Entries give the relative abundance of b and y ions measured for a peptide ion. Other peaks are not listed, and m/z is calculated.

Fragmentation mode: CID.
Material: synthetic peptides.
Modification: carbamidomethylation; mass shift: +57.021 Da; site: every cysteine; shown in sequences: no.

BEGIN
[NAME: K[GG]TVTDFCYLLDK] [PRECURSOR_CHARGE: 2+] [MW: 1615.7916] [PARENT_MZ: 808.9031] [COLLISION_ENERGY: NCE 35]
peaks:
- [262.140] 0.12 "y2"
- [344.193] 0.18 "b2"
- [375.224] 0.21 "y3"
- [443.261] 0.36 "b3"
- [488.308] 0.18 "y4"
- [544.309] 0.11 "b4"
- [565.253] 0.02 "b8++"
- [621.795] 0.03 "b9++"
- [651.371] 0.17 "y5"
- [659.336] 0.23 "b5"
- [678.337] 0.02 "b10++"
- [735.850] 0.02 "b11++"
- [811.402] 0.01 "y6"
- [958.470] 0.49 "y7"
- [966.435] 0.09 "b7"
- [1073.497] 0.42 "y8"
- [1129.498] 0.13 "b8"
- [1174.545] 1.00 "y9"
- [1242.582] 0.21 "b9"
- [1273.613] 0.79 "y10"
- [1355.666] 0.16 "b10"
- [1374.661] 0.16 "y11"
- [1470.693] 0.09 "b11"
END

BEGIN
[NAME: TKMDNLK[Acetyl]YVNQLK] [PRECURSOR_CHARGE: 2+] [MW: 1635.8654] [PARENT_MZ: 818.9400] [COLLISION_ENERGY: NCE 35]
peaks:
- [230.150] 0.02 "b2"
- [260.197] 0.06 "y2"
- [361.190] 0.24 "b3"
- [382.719] 0.06 "y6++"
- [388.255] 0.21 "y3"
- [437.229] 0.04 "b7++"
- [467.771] 0.04 "y7++"
- [476.217] 0.28 "b4"
- [502.298] 0.50 "y4"
- [518.760] 0.06 "b8++"
- [524.313] 0.04 "y8++"
- [568.294] 0.03 "b9++"
- [581.335] 0.02 "y9++"
- [590.260] 0.29 "b5"
- [601.367] 0.37 "y5"
- [625.316] 0.11 "b10++"
- [638.848] 0.19 "y10++"
- [689.345] 0.31 "b11++"
- [703.344] 0.36 "b6"
- [704.369] 0.22 "y11++"
- [745.887] 0.10 "b12++"
- [764.430] 1.00 "y6"
- [768.416] 0.14 "y12++"
- [873.450] 0.55 "b7"
- [934.536] 0.87 "y7"
- [1036.513] 0.29 "b8"
- [1047.620] 0.32 "y8"
- [1135.582] 0.50 "b9"
- [1161.663] 0.68 "y9"
- [1249.625] 0.15 "b10"
- [1276.690] 0.67 "y10"
- [1377.683] 0.18 "b11"
- [1407.730] 0.77 "y11"
- [1490.767] 0.47 "b12"
END

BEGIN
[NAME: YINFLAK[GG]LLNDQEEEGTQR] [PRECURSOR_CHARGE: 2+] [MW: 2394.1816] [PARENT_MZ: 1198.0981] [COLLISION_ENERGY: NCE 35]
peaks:
- [391.198] 0.08 "b3"
- [404.225] 0.03 "y3"
- [461.247] 0.52 "y4"
- [538.266] 0.18 "b4"
- [590.289] 0.36 "y5"
- [651.350] 0.15 "b5"
- [652.872] 0.07 "b10++"
- [716.339] 0.01 "y12++"
- [719.332] 0.45 "y6"
- [722.387] 0.25 "b6"
- [774.414] 0.02 "b12++"
- [837.408] 0.03 "y13++"
- [838.936] 0.03 "b13++"
- [848.374] 0.30 "y7"
- [872.927] 0.02 "y14++"
- [903.457] 0.02 "b14++"
- [929.469] 0.13 "y15++"
- [964.525] 0.40 "b7"
- [976.433] 0.66 "y8"
- [1003.003] 0.04 "y16++"
- [1060.024] 0.05 "y17++"
- [1077.609] 0.41 "b8"
- [1091.460] 0.76 "y9"
- [1111.042] 0.03 "b18++"
- [1116.566] 0.02 "y18++"
- [1190.693] 0.08 "b9"
- [1205.503] 0.49 "y10"
- [1304.736] 0.11 "b10"
- [1318.587] 1.00 "y11"
- [1419.763] 0.14 "b11"
- [1431.671] 0.70 "y12"
- [1547.822] 0.06 "b12"
- [1673.809] 0.25 "y13"
- [1676.864] 0.11 "b13"
- [1744.846] 0.25 "y14"
- [1805.907] 0.04 "b14"
- [1857.930] 0.03 "y15"
- [1934.949] 0.05 "b15"
END

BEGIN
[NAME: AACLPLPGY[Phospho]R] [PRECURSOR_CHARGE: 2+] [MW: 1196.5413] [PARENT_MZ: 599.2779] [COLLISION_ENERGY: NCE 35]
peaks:
- [303.112] 0.22 "b3"
- [391.683] 0.02 "y6++"
- [416.196] 0.20 "b4"
- [448.225] 0.02 "y7++"
- [475.170] 0.01 "y3"
- [513.249] 0.03 "b5"
- [528.241] 0.21 "y8++"
- [563.759] 0.05 "y9++"
- [572.223] 0.29 "y4"
- [626.333] 0.16 "b6"
- [685.307] 0.03 "y5"
- [782.360] 1.00 "y6"
- [895.444] 0.13 "y7"
- [1023.437] 0.01 "b9"
END

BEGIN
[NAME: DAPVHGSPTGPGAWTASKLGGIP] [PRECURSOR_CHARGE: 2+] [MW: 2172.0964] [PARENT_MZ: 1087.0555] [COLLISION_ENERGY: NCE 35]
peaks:
- [383.193] 0.01 "b4"
- [520.251] 0.04 "b5"
- [577.273] 0.01 "b6"
- [584.377] 0.02 "y6"
- [627.846] 0.09 "y13++"
- [664.305] 0.10 "b7"
- [671.409] 0.02 "y7"
- [742.446] 0.02 "y8"
- [795.371] 0.01 "b17++"
- [827.433] 0.02 "y18++"
- [843.493] 0.02 "y9"
- [859.418] 0.02 "b18++"
- [862.405] 0.04 "b9"
- [895.963] 0.08 "y19++"
- [915.960] 0.10 "b19++"
- [919.427] 0.06 "b10"
- [944.471] 0.03 "b20++"
- [972.982] 0.09 "b21++"
- [994.023] 0.11 "y21++"
- [1016.480] 0.02 "b11"
- [1029.573] 1.00 "y10"
- [1073.501] 0.02 "b12"
- [1144.538] 0.10 "b13"
- [1254.684] 0.02 "y13"
- [1311.706] 0.03 "y14"
- [1330.617] 0.12 "b14"
- [1431.665] 0.07 "b15"
- [1502.702] 0.13 "b16"
- [1509.806] 0.06 "y16"
- [1589.734] 0.05 "b17"
- [1596.838] 0.01 "y17"
- [1653.859] 0.03 "y18"
- [1717.829] 0.02 "b18"
END

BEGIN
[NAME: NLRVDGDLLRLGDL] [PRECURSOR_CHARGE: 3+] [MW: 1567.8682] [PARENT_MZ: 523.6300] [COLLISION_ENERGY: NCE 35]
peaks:
- [228.134] 0.02 "b2"
- [247.129] 0.12 "y2"
- [304.150] 0.03 "y3"
- [343.713] 0.07 "y6++"
- [384.235] 0.01 "b3"
- [385.693] 0.06 "b7++"
- [400.255] 0.11 "y7++"
- [417.234] 0.23 "y4"
- [442.235] 0.30 "b8++"
- [457.769] 0.08 "y8++"
- [483.304] 0.02 "b4"
- [486.280] 0.03 "y9++"
- [498.777] 0.25 "b9++"
- [543.793] 0.02 "y10++"
- [573.336] 0.33 "y5"
- [576.828] 0.40 "b10++"
- [593.327] 0.02 "y11++"
- [598.331] 0.02 "b5"
- [633.370] 0.23 "b11++"
- [655.352] 0.02 "b6"
- [661.881] 0.62 "b12++"
- [671.378] 0.16 "y12++"
- [686.420] 0.37 "y6"
- [719.394] 1.00 "b13++"
- [770.379] 0.13 "b7"
- [799.504] 0.04 "y7"
- [883.463] 0.08 "b8"
END

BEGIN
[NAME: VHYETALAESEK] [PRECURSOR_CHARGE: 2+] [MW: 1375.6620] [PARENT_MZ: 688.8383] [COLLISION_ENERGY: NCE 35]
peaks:
- [237.135] 0.31 "b2"
- [363.187] 0.05 "y3"
- [400.198] 0.17 "b3"
- [492.230] 0.04 "y4"
- [529.241] 0.07 "b4"
- [563.267] 0.09 "y5"
- [630.288] 0.06 "b5"
- [639.304] 0.46 "y11++"
- [676.351] 0.07 "y6"
- [701.325] 0.04 "b6"
- [747.388] 0.09 "y7"
- [814.409] 0.07 "b7"
- [848.436] 0.16 "y8"
- [885.446] 0.05 "b8"
- [977.479] 0.28 "y9"
- [1014.489] 0.06 "b9"
- [1140.542] 1.00 "y10"
- [1230.564] 0.01 "b11"
END

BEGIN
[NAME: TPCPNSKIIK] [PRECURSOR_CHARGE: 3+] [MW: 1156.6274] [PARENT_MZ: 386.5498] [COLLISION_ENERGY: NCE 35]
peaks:
- [130.602] 0.05 "y2++"
- [147.113] 0.05 "y1"
- [199.108] 0.14 "b2"
- [294.708] 0.02 "y5++"
- [359.138] 0.05 "b3"
- [373.281] 0.07 "y3"
- [400.255] 0.23 "y7++"
- [449.726] 0.05 "b8++"
- [456.191] 0.02 "b4"
- [480.271] 0.98 "y8++"
- [501.376] 0.05 "y4"
- [506.268] 0.11 "b9++"
- [528.797] 1.00 "y9++"
- [570.234] 0.02 "b5"
- [799.504] 0.07 "y7"
END

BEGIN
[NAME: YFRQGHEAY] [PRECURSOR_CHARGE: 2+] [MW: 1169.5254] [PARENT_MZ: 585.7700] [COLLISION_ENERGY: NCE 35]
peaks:
- [182.081] 0.02 "y1"
- [253.118] 0.02 "y2"
- [395.193] 0.12 "b6++"
- [430.704] 0.02 "y7++"
- [459.714] 0.53 "b7++"
- [467.240] 0.04 "b3"
- [495.233] 1.00 "b8++"
- [504.238] 0.07 "y8++"
- [519.220] 0.02 "y4"
- [576.241] 0.12 "y5"
- [595.299] 0.01 "b4"
- [652.320] 0.03 "b5"
- [704.300] 0.01 "y6"
- [789.379] 0.13 "b6"
- [860.401] 0.06 "y7"
- [918.422] 0.04 "b7"
END

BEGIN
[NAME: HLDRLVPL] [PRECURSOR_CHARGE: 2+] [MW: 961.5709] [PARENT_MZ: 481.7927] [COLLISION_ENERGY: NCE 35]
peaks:
- [229.155] 0.67 "y2"
- [251.150] 0.09 "b2"
- [261.643] 0.02 "b4++"
- [318.185] 0.04 "b5++"
- [328.223] 0.02 "y3"
- [366.177] 0.02 "b3"
- [367.719] 0.27 "b6++"
- [416.245] 0.14 "b7++"
- [597.408] 0.03 "y5"
- [635.362] 0.04 "b5"
- [712.435] 0.19 "y6"
- [734.431] 1.00 "b6"
- [825.519] 0.09 "y7"
END

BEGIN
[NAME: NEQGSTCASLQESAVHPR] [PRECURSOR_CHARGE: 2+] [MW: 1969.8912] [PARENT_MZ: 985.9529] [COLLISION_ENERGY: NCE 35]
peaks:
- [372.151] 0.09 "b3"
- [409.231] 0.74 "y3"
- [429.173] 0.09 "b4"
- [508.299] 0.11 "y4"
- [516.205] 0.06 "b5"
- [518.780] 0.01 "y9++"
- [562.296] 0.07 "y10++"
- [579.336] 0.26 "y5"
- [597.815] 0.04 "y11++"
- [617.253] 0.09 "b6"
- [666.368] 0.69 "y6"
- [728.354] 0.04 "y13++"
- [771.870] 0.21 "y14++"
- [777.283] 0.11 "b7"
- [795.411] 0.64 "y7"
- [800.381] 0.24 "y15++"
- [848.320] 0.11 "b8"
- [850.371] 0.07 "b16++"
- [864.410] 0.43 "y16++"
- [898.897] 0.08 "b17++"
- [923.469] 0.85 "y8"
- [928.931] 0.11 "y17++"
- [935.352] 0.10 "b9"
- [1036.553] 0.39 "y9"
- [1048.436] 0.08 "b10"
- [1123.585] 1.00 "y10"
- [1176.495] 0.09 "b11"
- [1194.623] 0.51 "y11"
- [1305.538] 0.10 "b12"
- [1354.653] 0.37 "y12"
- [1392.570] 0.08 "b13"
- [1455.701] 0.21 "y13"
- [1463.607] 0.07 "b14"
- [1542.733] 0.07 "y14"
- [1562.675] 0.26 "b15"
- [1599.754] 0.30 "y15"
- [1699.734] 0.75 "b16"
- [1796.787] 0.04 "b17"
END

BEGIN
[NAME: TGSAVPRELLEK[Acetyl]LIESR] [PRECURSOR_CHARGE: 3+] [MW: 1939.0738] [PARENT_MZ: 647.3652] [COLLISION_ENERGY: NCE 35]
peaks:
- [246.108] 0.01 "b3"
- [262.151] 0.12 "y2"
- [317.146] 0.03 "b4"
- [391.194] 0.25 "y3"
- [394.237] 0.03 "y6++"
- [416.214] 0.12 "b5"
- [456.251] 0.01 "b9++"
- [458.759] 0.04 "y7++"
- [504.278] 0.36 "y4"
- [513.267] 0.03 "b6"
- [515.301] 0.03 "y8++"
- [571.843] 0.07 "y9++"
- [577.314] 0.05 "b11++"
- [617.362] 0.15 "y5"
- [662.367] 0.21 "b12++"
- [669.368] 0.03 "b7"
- [718.909] 0.43 "b13++"
- [762.941] 1.00 "y12++"
- [775.451] 0.30 "b14++"
- [787.467] 0.06 "y6"
- [812.475] 0.15 "y13++"
- [839.972] 0.21 "b15++"
- [847.994] 0.18 "y14++"
- [883.488] 0.07 "b16++"
- [891.510] 0.23 "y15++"
- [911.495] 0.02 "b9"
- [916.510] 0.07 "y7"
- [920.020] 0.03 "y16++"
- [1024.579] 0.03 "b10"
- [1029.594] 0.02 "y8"
- [1153.621] 0.02 "b11"
END

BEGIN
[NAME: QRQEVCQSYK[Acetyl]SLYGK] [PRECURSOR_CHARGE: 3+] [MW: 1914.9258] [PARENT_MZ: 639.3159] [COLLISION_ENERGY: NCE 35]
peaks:
- [204.134] 0.18 "y2"
- [240.644] 0.02 "y4++"
- [271.638] 0.04 "b4++"
- [284.160] 0.18 "y5++"
- [285.167] 0.08 "b2"
- [321.172] 0.04 "b5++"
- [367.198] 0.52 "y3"
- [369.213] 0.04 "y6++"
- [401.187] 0.22 "b6++"
- [413.226] 0.10 "b3"
- [450.745] 0.21 "y7++"
- [465.217] 0.14 "b7++"
- [480.282] 0.20 "y4"
- [494.261] 0.22 "y8++"
- [508.733] 0.31 "b8++"
- [542.268] 0.34 "b4"
- [558.290] 0.15 "y9++"
- [567.314] 0.76 "y5"
- [590.264] 0.41 "b9++"
- [641.337] 0.03 "b5"
- [675.317] 0.65 "b10++"
- [687.840] 0.09 "y11++"
- [718.833] 0.27 "b11++"
- [737.419] 0.59 "y6"
- [752.361] 0.05 "y12++"
- [775.375] 0.50 "b12++"
- [801.367] 0.17 "b6"
- [816.390] 0.63 "y13++"
- [856.907] 1.00 "b13++"
- [885.417] 0.17 "b14++"
- [894.441] 0.06 "y14++"
- [900.483] 0.47 "y7"
- [929.426] 0.14 "b7"
- [987.515] 0.42 "y8"
- [1016.458] 0.13 "b8"
- [1115.573] 0.25 "y9"
- [1179.521] 0.05 "b9"
- [1275.604] 0.08 "y10"
END